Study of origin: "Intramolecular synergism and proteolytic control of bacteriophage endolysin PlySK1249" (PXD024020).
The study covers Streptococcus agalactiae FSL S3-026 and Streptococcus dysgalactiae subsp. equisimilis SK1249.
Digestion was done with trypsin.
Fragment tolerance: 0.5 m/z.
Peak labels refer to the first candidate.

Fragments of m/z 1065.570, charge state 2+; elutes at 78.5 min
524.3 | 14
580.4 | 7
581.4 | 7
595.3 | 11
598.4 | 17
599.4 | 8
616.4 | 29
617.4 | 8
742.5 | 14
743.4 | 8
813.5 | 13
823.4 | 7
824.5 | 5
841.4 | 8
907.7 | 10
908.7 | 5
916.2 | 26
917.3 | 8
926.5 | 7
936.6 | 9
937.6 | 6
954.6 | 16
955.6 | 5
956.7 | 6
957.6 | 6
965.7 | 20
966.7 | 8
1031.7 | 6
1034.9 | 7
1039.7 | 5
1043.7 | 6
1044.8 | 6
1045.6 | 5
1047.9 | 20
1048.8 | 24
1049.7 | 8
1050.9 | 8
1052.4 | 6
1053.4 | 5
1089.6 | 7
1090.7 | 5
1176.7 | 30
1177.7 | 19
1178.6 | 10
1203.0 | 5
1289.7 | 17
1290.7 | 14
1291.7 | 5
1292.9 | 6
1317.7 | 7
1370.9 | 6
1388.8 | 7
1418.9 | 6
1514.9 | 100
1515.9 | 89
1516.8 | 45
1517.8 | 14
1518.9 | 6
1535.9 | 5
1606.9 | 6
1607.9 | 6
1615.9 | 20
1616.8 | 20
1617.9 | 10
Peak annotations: y4 at 524.3 | y5 at 595.3 | y6 at 742.5 | y7 at 813.5 | y8 at 926.5 | y9 at 1089.6 | y10 at 1176.7 | y11 at 1289.7 | y14 at 1514.9 | y15 at 1615.9 | y17^2 at 916.2 | y18^2 at 965.7 | b6 at 616.4 | b9 at 841.4 | b10 at 954.6 | b13 at 1317.7 | b14 at 1388.8 | b15 at 1535.9 | b16 at 1606.9 | b6-H2O at 598.4 | b9-H2O at 823.4 | b10-H2O at 936.6 | b14-H2O at 1370.9 | b6-H2O 13C at 599.4 | b6 13C at 617.4 | y6 13C at 743.4 | b10 13C at 955.6 | y9 13C at 1090.7 | y10 13C at 1177.7 | y11 13C at 1290.7 | y14 13C at 1515.9 | b16 13C at 1607.9 | y15 13C at 1616.8
Sequences that fit:
- SIVSQTPGAISYLAFAYVDK: 90%
Modifications: none; Theoretical neutral mass: 2129.1045 Da; Matched intensity: 67%; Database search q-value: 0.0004